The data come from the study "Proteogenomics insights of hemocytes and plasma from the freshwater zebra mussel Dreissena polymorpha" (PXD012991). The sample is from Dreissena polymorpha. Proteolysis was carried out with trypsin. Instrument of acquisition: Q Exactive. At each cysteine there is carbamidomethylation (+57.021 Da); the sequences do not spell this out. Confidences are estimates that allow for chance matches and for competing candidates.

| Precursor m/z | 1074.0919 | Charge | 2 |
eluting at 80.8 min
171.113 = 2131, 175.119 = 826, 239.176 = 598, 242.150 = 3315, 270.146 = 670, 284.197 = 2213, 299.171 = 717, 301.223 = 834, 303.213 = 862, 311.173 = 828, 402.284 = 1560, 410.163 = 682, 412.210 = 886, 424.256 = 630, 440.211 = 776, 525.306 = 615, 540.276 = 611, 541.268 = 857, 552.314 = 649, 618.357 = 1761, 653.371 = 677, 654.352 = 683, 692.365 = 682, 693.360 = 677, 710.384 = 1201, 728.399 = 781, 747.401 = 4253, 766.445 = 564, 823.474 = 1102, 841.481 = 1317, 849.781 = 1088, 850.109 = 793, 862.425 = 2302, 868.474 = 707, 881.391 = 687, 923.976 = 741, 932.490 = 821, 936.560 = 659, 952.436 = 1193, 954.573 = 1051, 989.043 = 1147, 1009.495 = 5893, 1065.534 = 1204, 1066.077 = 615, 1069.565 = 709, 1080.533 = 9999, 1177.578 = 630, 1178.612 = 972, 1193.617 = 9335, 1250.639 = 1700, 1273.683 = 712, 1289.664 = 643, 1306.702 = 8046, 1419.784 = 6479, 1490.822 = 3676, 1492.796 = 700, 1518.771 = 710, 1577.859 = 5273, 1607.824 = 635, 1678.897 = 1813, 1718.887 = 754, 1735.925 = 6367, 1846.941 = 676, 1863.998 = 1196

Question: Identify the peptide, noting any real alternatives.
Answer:
1. GILQGTSALLLAFDESEVRK - 99%

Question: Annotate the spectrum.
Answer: {"b2": 171.113, "internal LQ": 242.150, "b3": 284.197, "internal LQG": 299.171, "y2": 303.213, "y3": 402.284, "b6-H2O": 552.314, "y5": 618.357, "y12^2": 710.384, "b8": 728.399, "y6": 747.401, "b9-H2O": 823.474, "b9": 841.481, "y7": 862.425, "y16^2": 868.474, "y17-NH3^2": 923.976, "y17^2": 932.490, "b10-H2O": 936.560, "b10": 954.573, "y18^2": 989.043, "y8": 1009.495, "y9": 1080.533, "y10": 1193.617, "y11-NH3": 1289.664, "y11": 1306.702, "y12": 1419.784, "y13": 1490.822, "y14": 1577.859, "y15": 1678.897, "y16-NH3": 1718.887, "y16": 1735.925, "y17-NH3": 1846.941, "y17": 1863.998}

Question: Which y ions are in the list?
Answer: y2, y3, y5, y6, y7, y8, y9, y10, y11, y12, y13, y14, y15, y16, y17 and y18.

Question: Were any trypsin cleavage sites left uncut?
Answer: 1, on the C-terminal side of R19.

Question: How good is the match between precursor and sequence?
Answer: We calculate m/z 1074.0890, so the error is +2.7 ppm.